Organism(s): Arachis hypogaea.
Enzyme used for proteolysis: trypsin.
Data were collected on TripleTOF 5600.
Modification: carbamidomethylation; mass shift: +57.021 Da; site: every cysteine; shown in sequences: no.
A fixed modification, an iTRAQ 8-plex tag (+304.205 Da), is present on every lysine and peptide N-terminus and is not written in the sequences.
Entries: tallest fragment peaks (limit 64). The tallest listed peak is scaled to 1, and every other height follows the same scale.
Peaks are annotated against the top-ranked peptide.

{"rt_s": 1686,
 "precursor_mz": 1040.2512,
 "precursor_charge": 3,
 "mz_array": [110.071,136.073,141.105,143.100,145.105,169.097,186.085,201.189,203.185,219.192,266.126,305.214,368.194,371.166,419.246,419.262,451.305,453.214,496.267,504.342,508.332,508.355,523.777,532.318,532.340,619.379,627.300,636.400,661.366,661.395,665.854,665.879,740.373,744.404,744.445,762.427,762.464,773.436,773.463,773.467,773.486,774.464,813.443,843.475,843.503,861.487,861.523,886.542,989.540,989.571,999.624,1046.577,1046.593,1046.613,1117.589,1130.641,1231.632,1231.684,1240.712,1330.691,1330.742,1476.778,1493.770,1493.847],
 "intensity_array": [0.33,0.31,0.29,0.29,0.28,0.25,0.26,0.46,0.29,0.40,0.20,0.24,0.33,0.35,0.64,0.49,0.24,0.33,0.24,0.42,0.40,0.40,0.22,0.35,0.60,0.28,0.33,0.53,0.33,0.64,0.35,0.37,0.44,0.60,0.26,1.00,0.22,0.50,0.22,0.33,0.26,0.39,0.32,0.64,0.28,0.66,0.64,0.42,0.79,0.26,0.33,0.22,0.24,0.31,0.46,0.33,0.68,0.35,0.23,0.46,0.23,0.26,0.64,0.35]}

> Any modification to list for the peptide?
Nope.

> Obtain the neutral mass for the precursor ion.
Take the m/z, subtract 1.00728, multiply what remains by 3, and you get 3117.732 Da.

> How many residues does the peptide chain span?
23 residues in total.

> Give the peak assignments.
y2 = 508.33, y3 = 636.40, y4 = 773.46, y5 = 886.54, y6 = 999.62, y12²⁺ = 813.44, b1 = 419.26, b2 = 532.34, b3 = 661.40, b4 = 762.43, b5 = 861.49, b6 = 989.57, b7 = 1046.58, b10 = 1330.74, b11 = 1493.77, y3-NH3 = 619.38, b5-H2O = 843.48, b11-NH3 = 1476.78, a2 = 504.34, internal-PAAQ = 368.19, internal-QGAN = 371.17, H immonium = 110.07, Y immonium = 136.07, intact tag = 305.21

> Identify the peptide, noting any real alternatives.
NIETVQGANVYPAAQQMLIHQGK - 99%

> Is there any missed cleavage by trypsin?
None.

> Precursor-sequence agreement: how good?
Theoretical m/z 1040.2358; mass error +14.8 ppm.

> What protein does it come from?
Ubiquitin receptor RAD23 (Ahy_A09g042019, A0A445BEN5), residues 29 to 51 (shared; other genes: 1).